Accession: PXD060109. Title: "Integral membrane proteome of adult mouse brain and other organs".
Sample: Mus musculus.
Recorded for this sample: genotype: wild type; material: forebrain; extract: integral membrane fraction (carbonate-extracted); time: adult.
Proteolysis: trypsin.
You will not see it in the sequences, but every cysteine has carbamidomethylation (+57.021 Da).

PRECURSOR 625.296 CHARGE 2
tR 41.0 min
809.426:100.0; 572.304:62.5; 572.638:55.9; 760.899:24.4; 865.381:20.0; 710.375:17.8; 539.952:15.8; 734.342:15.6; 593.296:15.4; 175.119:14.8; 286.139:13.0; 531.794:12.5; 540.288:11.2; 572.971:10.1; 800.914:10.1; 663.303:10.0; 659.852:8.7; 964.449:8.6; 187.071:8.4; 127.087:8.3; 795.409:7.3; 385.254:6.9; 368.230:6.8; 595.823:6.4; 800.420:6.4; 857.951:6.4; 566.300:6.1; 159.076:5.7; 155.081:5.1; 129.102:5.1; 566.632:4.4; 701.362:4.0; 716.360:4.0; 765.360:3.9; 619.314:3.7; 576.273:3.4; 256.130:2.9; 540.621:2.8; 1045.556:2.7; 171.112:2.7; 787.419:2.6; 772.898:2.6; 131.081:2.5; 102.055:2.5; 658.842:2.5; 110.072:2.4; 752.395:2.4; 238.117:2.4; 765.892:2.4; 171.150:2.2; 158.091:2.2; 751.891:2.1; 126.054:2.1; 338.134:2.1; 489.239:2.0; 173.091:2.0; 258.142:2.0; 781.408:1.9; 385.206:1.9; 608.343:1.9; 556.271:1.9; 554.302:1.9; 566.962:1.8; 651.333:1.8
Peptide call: GEVVMASSAQDR, probability 99%
Modifications: none
Chemical formula: C49H84N16O20S
Calculated monoisotopic mass: 1248.5769 Da
Intensity explained: 19%
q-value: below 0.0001
Precursor neutral mass: 1248.577 Da
Annotated peaks:
mz,ion
102.055,imm(E)
158.091,y1-NH3
159.076,a2
175.119,y1
187.071,b2
258.142,a3
286.139,b3
385.206,b4
489.239,y4
576.273,y5
663.303,y6
734.342,y7
865.381,y8
964.449,y9